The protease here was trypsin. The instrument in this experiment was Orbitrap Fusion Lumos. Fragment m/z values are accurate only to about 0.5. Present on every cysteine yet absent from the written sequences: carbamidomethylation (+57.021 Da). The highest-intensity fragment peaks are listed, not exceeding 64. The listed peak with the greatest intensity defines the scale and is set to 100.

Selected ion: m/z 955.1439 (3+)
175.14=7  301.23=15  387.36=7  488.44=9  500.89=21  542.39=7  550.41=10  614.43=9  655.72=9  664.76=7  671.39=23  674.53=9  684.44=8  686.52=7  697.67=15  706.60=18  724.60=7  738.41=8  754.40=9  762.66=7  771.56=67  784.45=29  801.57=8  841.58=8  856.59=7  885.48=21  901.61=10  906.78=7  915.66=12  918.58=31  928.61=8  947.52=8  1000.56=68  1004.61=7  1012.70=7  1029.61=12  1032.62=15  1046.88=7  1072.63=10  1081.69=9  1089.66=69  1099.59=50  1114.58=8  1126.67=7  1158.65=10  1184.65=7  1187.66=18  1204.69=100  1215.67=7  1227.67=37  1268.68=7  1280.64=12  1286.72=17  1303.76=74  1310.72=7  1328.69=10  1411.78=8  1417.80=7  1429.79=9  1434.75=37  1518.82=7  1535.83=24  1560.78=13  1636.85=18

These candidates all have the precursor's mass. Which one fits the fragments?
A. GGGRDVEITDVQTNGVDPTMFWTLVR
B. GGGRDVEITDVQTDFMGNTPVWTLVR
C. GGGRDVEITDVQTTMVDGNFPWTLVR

C, which is GGGRDVEITDVQTTMVDGNFPWTLVR.

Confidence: 0.99
Identified fragments:
ion	m/z
y1	175.14
y3	387.36
y4	488.44
b10(2+)	500.89
b6	542.39
b11(2+)	550.41
b12(2+)	614.43
b13(2+)	664.76
b7	671.39
y5	674.53
b14-H2O(2+)	706.60
y6-NH3	754.40
y6	771.56
b8	784.45
b9	885.48
y7-NH3	901.61
y7	918.58
b10	1000.56
y8	1032.62
y9-NH3	1072.63
b11-H2O	1081.69
y9	1089.66
b11	1099.59
y10-NH3	1187.66
y10	1204.69
b12	1227.67
y22(2+)	1268.68
y11-NH3 or b24-H2O(2+)	1286.72
y11	1303.76
b13-H2O	1310.72
b13	1328.69
b14-H2O	1411.78
y12-NH3	1417.80
b14	1429.79
y12	1434.75
y13-NH3	1518.82
y13	1535.83
b15	1560.78
y14	1636.85